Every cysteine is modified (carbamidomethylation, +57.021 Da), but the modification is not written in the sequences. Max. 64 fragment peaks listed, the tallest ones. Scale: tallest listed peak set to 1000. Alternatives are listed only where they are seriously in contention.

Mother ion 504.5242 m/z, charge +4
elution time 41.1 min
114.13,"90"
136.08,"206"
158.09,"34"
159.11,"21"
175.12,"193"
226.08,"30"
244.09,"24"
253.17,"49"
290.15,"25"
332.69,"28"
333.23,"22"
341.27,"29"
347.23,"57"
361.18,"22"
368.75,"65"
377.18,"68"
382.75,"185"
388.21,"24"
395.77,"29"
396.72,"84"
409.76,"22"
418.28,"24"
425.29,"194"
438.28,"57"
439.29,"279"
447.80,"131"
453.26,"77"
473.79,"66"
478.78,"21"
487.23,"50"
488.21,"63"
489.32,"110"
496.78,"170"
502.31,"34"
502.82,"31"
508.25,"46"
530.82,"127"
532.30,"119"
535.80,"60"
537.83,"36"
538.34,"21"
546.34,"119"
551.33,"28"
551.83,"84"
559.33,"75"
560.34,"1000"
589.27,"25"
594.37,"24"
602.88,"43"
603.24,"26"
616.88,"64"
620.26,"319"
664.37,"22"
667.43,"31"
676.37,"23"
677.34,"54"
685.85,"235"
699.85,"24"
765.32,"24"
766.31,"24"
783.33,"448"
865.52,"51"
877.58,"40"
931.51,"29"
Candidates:
  [Dimethyl:2H(4)]-RASGK[Dimethyl:2H(4)]EALQNIYDQSDR | fairly high, 90%
Elemental formula: C84H131[2H]8N27O30
Monoisotopic mass: 2014.0683 Da
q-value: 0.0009
From protein: Dihydropyrimidinase-related protein 2 (Dpysl2, A0AAQ4VMY7)
Protein positions: 101-117
Protein's organism: Mus musculus
Peak assignments: 560.34 b10 2+ | 783.33 y6 | 620.26 y5 | 439.29 b8 2+ | 136.08 immonium Y | 175.12 y1 | 382.75 b7 2+ | 551.83 b10-NH3 2+ | 377.18 y3 | 616.88 b11 2+ | 488.21 y4-NH3 | 487.23 y4-H2O | 877.58 b8 | 158.09 y1-NH3 | 551.33 b10-H2O 2+ | 290.15 y2 | 765.32 y6-H2O | 244.09 internal DQ

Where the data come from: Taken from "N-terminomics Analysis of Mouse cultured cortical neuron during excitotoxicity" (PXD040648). Origin (species): Mus musculus. RIPA lysates, acetone precipitation, reduction/alkylation, light/heavy formaldehyde dimethylation, 1:1 mixing, trypsin digestion, polyglycerol-aldehyde negative selection of N-terminal peptides (TAILS), SDB-RPS desalting, fractionation, LC-MS/MS on LTQ-Orbitrap. Sample conditions: strain: C57BL/6; material: primary cortical neurons (embryonic, 7 days in vitro); medium: neurobasal medium with B27; extract: N-terminal peptide enrichment (TAILS); fraction: fraction 2. Enzyme: trypsin. Mass spectrometer LTQ Orbitrap, fragmentation HCD.